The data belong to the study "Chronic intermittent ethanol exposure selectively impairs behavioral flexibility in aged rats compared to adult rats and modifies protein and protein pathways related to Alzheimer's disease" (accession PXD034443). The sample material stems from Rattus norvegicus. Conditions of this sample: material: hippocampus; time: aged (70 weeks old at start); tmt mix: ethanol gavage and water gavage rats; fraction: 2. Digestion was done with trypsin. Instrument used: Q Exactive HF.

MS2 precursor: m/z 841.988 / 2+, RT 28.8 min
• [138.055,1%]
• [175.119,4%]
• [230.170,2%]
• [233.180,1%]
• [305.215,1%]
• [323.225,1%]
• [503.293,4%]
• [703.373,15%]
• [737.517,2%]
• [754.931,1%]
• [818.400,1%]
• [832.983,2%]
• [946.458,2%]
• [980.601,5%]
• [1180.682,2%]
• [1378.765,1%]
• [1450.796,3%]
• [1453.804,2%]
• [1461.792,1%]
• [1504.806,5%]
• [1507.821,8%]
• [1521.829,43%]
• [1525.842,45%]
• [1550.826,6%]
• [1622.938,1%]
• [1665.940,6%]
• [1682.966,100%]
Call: (+304.21)-K(+304.21)QDAESLQR
P(correct): 90%
Measured neutral mass: 1681.961 Da
Annotation: 175.12 y1 | 503.29 y4 | 703.37 y6 | 818.40 y7 | 946.46 y8 | 737.52 b1 | 980.60 b3 | 1180.68 b5 | 754.93 b8 2+ | 832.98 precursor-H2O 2+ | 1682.97 precursor | 305.22 whole tag